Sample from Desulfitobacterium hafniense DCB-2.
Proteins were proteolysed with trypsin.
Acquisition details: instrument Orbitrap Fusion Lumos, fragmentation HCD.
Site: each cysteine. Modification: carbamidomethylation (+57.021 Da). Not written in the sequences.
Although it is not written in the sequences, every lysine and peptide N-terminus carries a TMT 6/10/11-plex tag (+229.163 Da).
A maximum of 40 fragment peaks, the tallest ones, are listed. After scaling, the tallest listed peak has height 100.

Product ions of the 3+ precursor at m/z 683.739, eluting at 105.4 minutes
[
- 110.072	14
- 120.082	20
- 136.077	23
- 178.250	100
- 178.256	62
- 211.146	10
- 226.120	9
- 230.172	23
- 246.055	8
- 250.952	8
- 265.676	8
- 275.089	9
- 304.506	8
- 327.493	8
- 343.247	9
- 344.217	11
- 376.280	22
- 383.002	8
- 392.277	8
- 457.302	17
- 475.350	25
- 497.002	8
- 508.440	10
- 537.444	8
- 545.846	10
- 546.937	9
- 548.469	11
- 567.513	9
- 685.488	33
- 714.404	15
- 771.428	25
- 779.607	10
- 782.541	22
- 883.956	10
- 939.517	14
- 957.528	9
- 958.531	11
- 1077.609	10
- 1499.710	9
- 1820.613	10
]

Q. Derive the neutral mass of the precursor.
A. A neutral mass of 2048.195 Da follows from (m/z − 1.00728) × 3.

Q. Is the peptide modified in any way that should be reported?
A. No, nothing to report.

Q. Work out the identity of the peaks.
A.
  376.280 y1+ +K
  475.350 y2+ +V
  685.488 y4+ +PL
  343.247 y4++
  782.541 y5+ +P
  344.217 b1+ +N
  457.302 b2+ +I
  714.404 b4+ +QE
  771.428 b5+ +G
  957.528 b7+ +VS
  939.517 b7-H2O+
  120.082 Imm-F
  136.077 Imm-Y
  230.172 cleaved tag

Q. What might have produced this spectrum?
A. NIQEGVSFYPPLVK, firm

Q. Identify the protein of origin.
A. Phosphodiester glycosidase domain-containing protein (Dhaf_2779, B8FX84), residues 210 to 223.

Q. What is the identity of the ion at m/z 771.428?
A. m/z 771.428, ion b5+, the first 5 residues (NIQEG), charge 1+.